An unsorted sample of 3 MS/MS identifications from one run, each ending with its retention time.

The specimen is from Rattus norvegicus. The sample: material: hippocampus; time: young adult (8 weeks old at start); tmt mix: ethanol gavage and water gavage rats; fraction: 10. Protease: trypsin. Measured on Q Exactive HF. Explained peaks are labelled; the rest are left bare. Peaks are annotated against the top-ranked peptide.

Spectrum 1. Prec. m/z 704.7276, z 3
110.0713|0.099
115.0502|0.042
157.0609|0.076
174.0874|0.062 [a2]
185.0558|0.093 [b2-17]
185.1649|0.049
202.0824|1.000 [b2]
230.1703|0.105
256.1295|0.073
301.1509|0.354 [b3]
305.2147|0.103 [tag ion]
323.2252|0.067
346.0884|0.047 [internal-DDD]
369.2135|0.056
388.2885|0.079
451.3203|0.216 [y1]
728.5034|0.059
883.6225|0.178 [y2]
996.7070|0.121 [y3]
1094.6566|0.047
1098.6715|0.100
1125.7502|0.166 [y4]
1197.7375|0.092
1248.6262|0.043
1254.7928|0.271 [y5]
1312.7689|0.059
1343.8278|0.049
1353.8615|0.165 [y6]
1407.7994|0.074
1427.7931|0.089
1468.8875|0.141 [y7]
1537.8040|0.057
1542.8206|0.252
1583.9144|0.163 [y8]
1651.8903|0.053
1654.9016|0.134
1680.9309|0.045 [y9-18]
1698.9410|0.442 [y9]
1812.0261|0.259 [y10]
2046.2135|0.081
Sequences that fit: {"SNVIDDDVEEIK(tmtpro)K(tmtpro)": "99%"}
Recorded at 59.7 min

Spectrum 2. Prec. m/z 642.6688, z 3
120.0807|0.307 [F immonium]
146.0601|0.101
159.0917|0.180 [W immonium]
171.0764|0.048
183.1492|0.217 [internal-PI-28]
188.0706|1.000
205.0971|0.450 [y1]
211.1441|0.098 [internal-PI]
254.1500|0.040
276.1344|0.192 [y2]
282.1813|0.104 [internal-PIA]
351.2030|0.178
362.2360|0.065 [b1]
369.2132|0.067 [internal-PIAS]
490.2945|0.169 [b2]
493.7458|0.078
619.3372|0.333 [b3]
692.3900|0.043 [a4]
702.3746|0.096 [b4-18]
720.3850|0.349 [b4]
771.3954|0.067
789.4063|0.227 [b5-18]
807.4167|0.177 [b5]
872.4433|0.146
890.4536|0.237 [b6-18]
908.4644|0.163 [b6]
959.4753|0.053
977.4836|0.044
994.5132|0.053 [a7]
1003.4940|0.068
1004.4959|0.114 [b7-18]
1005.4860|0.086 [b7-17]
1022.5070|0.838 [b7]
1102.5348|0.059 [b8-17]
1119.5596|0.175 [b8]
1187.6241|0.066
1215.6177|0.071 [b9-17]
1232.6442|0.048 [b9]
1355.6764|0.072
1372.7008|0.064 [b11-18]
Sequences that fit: {"(tmtpro)-GQETSTNPIASIFAW": "99%"}
Recorded at 106.7 min

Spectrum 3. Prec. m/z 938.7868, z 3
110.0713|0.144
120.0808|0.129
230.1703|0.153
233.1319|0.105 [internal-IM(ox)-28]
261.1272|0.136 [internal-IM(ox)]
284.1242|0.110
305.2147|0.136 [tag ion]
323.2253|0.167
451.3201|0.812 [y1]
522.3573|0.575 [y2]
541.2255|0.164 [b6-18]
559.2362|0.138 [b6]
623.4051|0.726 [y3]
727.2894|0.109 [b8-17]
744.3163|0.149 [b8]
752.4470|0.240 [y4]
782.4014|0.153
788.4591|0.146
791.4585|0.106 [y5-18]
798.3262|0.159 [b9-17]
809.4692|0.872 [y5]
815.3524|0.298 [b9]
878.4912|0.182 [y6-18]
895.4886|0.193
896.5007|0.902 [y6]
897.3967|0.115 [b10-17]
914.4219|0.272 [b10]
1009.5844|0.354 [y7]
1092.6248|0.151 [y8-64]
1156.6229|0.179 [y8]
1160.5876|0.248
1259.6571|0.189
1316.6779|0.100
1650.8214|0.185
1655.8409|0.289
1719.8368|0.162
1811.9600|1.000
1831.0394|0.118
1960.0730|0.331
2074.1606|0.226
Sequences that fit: {"AEGSDVANAVLDGADC(cam)IM(ox)LSGETAK(tmtpro)": "99%"}
Recorded at 83.9 min